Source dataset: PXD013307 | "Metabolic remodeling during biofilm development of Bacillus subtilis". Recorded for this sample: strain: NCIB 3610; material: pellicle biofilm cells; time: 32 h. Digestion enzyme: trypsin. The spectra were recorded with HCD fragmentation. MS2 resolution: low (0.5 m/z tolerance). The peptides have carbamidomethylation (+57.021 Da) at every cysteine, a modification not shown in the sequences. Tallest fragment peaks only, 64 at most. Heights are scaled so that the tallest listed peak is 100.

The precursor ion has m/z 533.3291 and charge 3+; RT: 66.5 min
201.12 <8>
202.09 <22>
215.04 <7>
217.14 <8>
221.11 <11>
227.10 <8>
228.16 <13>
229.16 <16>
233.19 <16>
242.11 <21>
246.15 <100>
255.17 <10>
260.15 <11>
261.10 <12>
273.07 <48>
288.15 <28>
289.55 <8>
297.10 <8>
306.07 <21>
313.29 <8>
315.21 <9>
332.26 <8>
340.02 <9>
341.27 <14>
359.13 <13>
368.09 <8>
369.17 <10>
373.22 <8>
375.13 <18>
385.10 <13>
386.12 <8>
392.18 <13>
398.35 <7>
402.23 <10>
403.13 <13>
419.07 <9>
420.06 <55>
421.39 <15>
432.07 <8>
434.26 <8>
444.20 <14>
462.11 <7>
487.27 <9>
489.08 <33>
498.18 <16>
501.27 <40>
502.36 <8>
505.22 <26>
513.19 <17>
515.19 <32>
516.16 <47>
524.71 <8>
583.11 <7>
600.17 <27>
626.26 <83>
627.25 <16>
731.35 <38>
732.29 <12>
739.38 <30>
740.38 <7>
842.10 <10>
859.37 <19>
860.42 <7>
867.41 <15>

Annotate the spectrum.
242.11 (b2+), 260.15 (y2+), 373.22 (y3+), 434.26 (b8++), 444.20 (y4+), 501.27 (y5+), 502.36 (y5+ isotope), 513.19 (b5+), 600.17 (y6+), 626.26 (b6+), 627.25 (b6+ isotope), 731.35 (y7+), 732.29 (y7+ isotope), 739.38 (b7+), 740.38 (b7+ isotope), 859.37 (y8+), 860.42 (y8+ isotope), 867.41 (b8+)

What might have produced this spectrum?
{"KLEAALIQMVGAILK": "confident"}